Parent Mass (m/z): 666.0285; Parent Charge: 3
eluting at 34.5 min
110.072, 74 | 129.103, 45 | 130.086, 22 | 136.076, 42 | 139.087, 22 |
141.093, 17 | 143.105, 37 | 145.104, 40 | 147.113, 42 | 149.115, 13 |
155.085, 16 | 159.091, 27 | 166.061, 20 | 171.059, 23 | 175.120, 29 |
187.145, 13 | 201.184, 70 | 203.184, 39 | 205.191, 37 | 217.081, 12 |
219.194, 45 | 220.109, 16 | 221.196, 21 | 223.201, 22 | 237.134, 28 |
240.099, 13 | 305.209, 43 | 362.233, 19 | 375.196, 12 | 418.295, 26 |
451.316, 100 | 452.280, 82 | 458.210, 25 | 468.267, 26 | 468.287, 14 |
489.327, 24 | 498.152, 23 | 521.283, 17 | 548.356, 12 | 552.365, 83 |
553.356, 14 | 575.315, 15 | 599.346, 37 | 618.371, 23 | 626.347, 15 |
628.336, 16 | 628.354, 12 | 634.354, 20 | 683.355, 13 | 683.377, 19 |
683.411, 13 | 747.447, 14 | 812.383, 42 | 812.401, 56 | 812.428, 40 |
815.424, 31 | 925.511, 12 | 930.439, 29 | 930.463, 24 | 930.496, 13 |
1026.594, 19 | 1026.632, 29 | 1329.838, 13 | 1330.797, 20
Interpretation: [iTRAQ8plex]-FFTDDTQATLTK[iTRAQ8plex] 99%
Modifications: an iTRAQ 8-plex tag on the N-terminus and an iTRAQ 8-plex tag on K12; Chemical formula: C76[13C]14H142N20[15N]2O28; Theoretical neutral mass: 1995.0774 Da; Bonds covered: 6 of 11; Precursor neutral mass: 1995.064 Da; Order not shown by the fragments: T3-D4, T6-L10
Matched peaks: {"tag ion": 305.209, "y1": 451.316, "b1": 452.280, "y2": 552.365, "b2": 599.346, "b4": 815.424, "b5": 930.439}

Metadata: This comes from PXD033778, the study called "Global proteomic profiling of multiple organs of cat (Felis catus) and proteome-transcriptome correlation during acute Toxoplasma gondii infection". Derived from Felis catus. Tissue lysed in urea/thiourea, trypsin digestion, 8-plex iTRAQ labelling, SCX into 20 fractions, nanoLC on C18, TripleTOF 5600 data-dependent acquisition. Digestion of the proteins employed trypsin. MS used: TripleTOF 5600.